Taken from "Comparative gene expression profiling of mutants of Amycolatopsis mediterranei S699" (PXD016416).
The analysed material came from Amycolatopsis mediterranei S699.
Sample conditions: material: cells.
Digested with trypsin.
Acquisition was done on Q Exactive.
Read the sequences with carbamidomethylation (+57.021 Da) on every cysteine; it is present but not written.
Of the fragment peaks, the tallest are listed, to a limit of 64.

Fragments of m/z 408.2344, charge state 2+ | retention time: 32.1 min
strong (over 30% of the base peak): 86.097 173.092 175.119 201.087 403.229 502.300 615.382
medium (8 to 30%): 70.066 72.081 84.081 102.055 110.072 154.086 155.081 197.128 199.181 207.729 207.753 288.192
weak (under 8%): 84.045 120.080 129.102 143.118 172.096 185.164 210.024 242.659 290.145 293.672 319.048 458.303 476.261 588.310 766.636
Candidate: AELVLDR
Conf.: firm
Chemical formula: C35H62N10O12
Mass error: -0.8 ppm
Explained intensity: 67%
Bonds covered: 5 of 6
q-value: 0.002
Precursor neutral mass: 814.454 Da
Order not fixed by the main ion series: A1-E2
Assigned peaks: L/I immonium 86.097; b2 201.087; a2 173.092; y4 502.300; y5 615.382; y3 403.229; y1 175.119; V immonium 72.081; E immonium 102.055; y2 290.145; E-H2O immonium 84.045